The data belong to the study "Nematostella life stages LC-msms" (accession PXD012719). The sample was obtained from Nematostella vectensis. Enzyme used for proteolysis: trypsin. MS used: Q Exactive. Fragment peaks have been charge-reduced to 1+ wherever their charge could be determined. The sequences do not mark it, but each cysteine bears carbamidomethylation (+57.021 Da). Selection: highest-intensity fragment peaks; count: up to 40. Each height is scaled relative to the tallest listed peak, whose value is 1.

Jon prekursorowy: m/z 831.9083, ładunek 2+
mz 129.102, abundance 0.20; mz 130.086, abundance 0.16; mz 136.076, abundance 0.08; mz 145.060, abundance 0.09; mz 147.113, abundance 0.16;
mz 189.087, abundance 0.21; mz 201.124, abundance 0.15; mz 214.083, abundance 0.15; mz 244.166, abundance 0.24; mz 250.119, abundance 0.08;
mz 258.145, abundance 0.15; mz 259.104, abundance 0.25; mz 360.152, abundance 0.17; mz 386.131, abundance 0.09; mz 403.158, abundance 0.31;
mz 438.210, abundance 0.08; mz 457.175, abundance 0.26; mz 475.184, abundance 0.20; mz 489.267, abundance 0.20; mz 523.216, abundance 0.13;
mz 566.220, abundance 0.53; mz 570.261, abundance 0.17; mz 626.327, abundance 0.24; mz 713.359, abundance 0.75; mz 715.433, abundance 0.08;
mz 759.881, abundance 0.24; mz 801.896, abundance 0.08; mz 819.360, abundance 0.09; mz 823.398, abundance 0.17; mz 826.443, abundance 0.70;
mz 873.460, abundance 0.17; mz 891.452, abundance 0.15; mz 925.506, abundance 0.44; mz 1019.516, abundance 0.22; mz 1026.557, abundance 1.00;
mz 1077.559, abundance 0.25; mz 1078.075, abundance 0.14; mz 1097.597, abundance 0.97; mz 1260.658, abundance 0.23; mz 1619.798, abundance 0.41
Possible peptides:
1. (+43.01)-TSGNYATVISHNVEK - fairly high, 90%
Molecular formula: C70H111N21O26
Precursor mass error: +0.7 ppm
Share of listed intensity explained: 71%
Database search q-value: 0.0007
Organism: Nematostella vectensis
Ions assigned: y9 (1026.56) | y10 (1097.60) | y6 (713.36) | y7 (826.44) | b5 (566.22) | y8 (925.51) | b4 (403.16) | int SGN (259.10) | y14²⁺ (759.88) | y5 (626.33) | y11 (1260.66) | y4 (489.27) | y1-H2O (129.10) | prec-NH3²⁺ (823.40) | y1-NH3 (130.09) | y1 (147.11) | int TV (201.12) | b2-H2O (214.08) | y2-H2O (258.15) | b4-NH3 (386.13) | b8-H2O (819.36) | b1 (145.06) | Y immonium (136.08) | int SHNV (438.21)